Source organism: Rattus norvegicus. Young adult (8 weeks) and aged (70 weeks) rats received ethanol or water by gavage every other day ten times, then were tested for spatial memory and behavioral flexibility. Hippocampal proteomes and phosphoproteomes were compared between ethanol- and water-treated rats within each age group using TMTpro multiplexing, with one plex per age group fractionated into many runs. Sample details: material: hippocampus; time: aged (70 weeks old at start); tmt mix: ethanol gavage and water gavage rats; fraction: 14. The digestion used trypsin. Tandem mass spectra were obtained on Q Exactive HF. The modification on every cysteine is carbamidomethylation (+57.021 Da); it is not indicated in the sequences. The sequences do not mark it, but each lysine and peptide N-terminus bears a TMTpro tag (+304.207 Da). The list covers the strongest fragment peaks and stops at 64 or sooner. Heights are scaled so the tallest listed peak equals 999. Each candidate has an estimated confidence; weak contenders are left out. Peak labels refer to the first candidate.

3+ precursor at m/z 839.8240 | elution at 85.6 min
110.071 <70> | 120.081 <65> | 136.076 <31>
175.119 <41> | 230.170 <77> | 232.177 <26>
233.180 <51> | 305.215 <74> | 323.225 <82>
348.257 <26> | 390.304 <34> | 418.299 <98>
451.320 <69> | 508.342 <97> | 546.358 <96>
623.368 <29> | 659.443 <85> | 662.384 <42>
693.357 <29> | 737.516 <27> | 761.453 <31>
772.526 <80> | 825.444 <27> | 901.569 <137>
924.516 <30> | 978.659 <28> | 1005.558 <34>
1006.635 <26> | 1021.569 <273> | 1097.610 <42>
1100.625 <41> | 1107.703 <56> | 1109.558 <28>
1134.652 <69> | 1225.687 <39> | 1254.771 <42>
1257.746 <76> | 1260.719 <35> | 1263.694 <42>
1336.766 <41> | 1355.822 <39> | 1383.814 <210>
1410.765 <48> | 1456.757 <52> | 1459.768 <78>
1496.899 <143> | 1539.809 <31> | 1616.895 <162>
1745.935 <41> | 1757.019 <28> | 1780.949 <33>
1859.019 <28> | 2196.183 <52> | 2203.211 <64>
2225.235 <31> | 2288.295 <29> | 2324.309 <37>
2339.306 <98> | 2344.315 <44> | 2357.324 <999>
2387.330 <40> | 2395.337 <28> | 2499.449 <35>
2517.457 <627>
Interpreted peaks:
175.119: y1 +R
662.384: y6
761.453: y7 +V
924.516: y8 +Y
1021.569: y9 +P
1134.652: y10 +L
1263.694: y11 +E
1410.765: y12 +F
1539.809: y13 +E
1780.949: y15 +LQ
737.516: b1 +K
978.659: b3 +LQ
1107.703: b4 +E
1254.771: b5 +F
1383.814: b6 +E
1496.899: b7 +L
1757.019: b9 +PY
1355.822: a6
2517.457: parent
120.081: imm. F
136.076: imm. Y
305.215: intact tag
Call: KLQEFELPYVSVTSLR (99%)
Mods: only the fixed ones
Molecular formula: C104[13C]14H191N23[15N]4O32
Error: +0.1 ppm
Explained intensity: 38%
Cleavages seen: 10 of 15
Protein: Sorting nexin-17 (Snx17, Q6AYS6)
Species: Rattus norvegicus
Neutral mass: 2516.450 Da
Stretches of unproven order: L2-Q3, S11-L15